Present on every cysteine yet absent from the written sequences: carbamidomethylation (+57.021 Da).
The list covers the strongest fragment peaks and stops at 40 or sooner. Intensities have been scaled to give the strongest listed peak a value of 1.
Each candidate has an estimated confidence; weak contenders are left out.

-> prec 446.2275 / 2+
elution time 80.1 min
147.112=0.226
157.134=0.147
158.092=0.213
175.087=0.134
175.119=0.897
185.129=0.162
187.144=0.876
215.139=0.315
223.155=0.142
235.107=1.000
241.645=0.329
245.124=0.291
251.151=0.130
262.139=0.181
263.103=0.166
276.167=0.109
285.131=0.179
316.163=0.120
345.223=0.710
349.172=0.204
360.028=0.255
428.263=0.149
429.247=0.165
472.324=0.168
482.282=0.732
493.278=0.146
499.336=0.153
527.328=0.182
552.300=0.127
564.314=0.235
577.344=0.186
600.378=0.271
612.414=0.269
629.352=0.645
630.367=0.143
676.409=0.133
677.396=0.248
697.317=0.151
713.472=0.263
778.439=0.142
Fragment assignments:
m/z 175.119: y1 +R
m/z 345.223: y3 +GL
m/z 482.282: y4 +H
m/z 241.645: y4(2+)
m/z 629.352: y5 +F
m/z 263.103: b2 +DF
m/z 158.092: y1-NH3
m/z 235.107: a2
m/z 285.131: int FH
Proposed peptides:
1. DFFHGLR - almost certain
Precursor mass error: +0.6 ppm
Intensity explained: 43%
Backbone bonds with an ion: 4 of 6
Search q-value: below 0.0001
From protein: RNA-binding protein 12 (RBM12, Q9NTZ6)
Location: 322-328
Stretches of unproven order: D1-F2, G5-L6

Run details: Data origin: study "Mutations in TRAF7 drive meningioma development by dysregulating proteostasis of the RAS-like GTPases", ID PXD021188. Organism of origin: Homo sapiens. The study asks how loss of the E3 ubiquitin ligase TRAF7, mutated in meningioma, rewires the proteome of primary meningeal cells. These shotgun proteome runs likely compare TRAF7 knockdown (shTRAF7) with GFP control knockdown (shGFP), in triplicate. Experimental condition: material: primary meningeal cells; extract: tryptic digest, total proteome. The digesting enzyme was trypsin. Source instrument: Q Exactive HF.